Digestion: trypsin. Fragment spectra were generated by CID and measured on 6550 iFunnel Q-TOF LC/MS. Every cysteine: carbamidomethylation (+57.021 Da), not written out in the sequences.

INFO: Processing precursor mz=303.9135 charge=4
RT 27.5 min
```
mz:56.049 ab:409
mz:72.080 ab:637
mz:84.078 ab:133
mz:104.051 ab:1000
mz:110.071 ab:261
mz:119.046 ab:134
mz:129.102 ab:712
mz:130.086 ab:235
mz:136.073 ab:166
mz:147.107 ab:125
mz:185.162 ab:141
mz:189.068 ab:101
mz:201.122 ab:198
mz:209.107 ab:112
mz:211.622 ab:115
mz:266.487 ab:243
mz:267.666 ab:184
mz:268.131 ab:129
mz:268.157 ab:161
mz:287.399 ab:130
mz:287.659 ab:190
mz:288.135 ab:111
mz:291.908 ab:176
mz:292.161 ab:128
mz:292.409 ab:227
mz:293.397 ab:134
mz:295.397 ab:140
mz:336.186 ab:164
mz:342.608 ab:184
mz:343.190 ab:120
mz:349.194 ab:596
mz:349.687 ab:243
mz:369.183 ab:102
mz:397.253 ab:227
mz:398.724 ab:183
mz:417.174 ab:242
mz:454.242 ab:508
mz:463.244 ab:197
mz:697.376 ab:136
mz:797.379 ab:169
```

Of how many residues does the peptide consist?
Number of residues: 10.

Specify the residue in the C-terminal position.
Lysine, symbol K.

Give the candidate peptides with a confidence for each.
MGVEVYHHLK, probability 0.90

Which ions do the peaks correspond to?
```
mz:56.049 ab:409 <none>
mz:72.080 ab:637 <immonium V>
mz:84.078 ab:133 <none>
mz:104.051 ab:1000 <immonium M>
mz:110.071 ab:261 <immonium H>
mz:119.046 ab:134 <none>
mz:129.102 ab:712 <y1-H2O>
mz:130.086 ab:235 <y1-NH3>
mz:136.073 ab:166 <immonium Y>
mz:147.107 ab:125 <none>
mz:185.162 ab:141 <none>
mz:189.068 ab:101 <b2>
mz:201.122 ab:198 <none>
mz:209.107 ab:112 <none>
mz:211.622 ab:115 <none>
mz:266.487 ab:243 <none>
mz:267.666 ab:184 <none>
mz:268.131 ab:129 <none>
mz:268.157 ab:161 <none>
mz:287.399 ab:130 <none>
mz:287.659 ab:190 <none>
mz:288.135 ab:111 <b3>
mz:291.908 ab:176 <none>
mz:292.161 ab:128 <none>
mz:292.409 ab:227 <none>
mz:293.397 ab:134 <none>
mz:295.397 ab:140 <none>
mz:336.186 ab:164 <none>
mz:342.608 ab:184 <none>
mz:343.190 ab:120 <none>
mz:349.194 ab:596 <y5++>
mz:349.687 ab:243 <none>
mz:369.183 ab:102 <none>
mz:397.253 ab:227 <y3>
mz:398.724 ab:183 <y6++>
mz:417.174 ab:242 <b4>
mz:454.242 ab:508 <y7-H2O++>
mz:463.244 ab:197 <y7++>
mz:697.376 ab:136 <y5>
mz:797.379 ab:169 <none>
```